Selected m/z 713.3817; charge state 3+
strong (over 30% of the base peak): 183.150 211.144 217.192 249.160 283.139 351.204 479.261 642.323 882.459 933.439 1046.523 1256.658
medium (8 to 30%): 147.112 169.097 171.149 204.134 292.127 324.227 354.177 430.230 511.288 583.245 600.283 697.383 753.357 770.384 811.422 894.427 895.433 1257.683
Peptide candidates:
- VKEATPANAPILYQYGAFGK, near certain
Modified residues: none
Elemental formula: C100H152N24O28
Calculated monoisotopic mass: 2137.1208 Da
Error: +1.2 ppm
Cleavages seen: 11 of 19
Source protein: Anaerobic ribonucleoside-triphosphate reductase (nrdD, A0AAX1K1A9)
Location: 465-484
Protein's organism: Streptococcus mutans
Observed mass: 2137.123 Da
Residues the ladder does not order: V1-A7, P10-I11, G16-A17
Fragment assignments: y8 = 933.439; y6 = 642.323; y9 = 1046.523; y11 = 1256.658; internal PAN = 283.139; b2-NH3 = 211.144; b9 = 882.459; y3 = 351.204; y5 = 479.261; y7-NH3 = 753.357; y7 = 770.384; y2 = 204.134; internal PIL = 324.227; internal KEAT = 430.230; b7 = 697.383; internal PANA = 354.177; internal YQ = 292.127; b8 = 811.422; b5-H2O = 511.288; internal PA = 169.097; y1 = 147.112

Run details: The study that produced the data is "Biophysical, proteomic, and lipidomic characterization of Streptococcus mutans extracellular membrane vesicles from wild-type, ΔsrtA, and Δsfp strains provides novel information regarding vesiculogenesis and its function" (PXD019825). The sample is from Streptococcus mutans serotype C. Sample conditions: material: cytoplasmic membrane; medium: Terleckyj defined medium; genotype: srtA deletion. The sample was digested using trypsin. Instrument of acquisition: Q Exactive HF.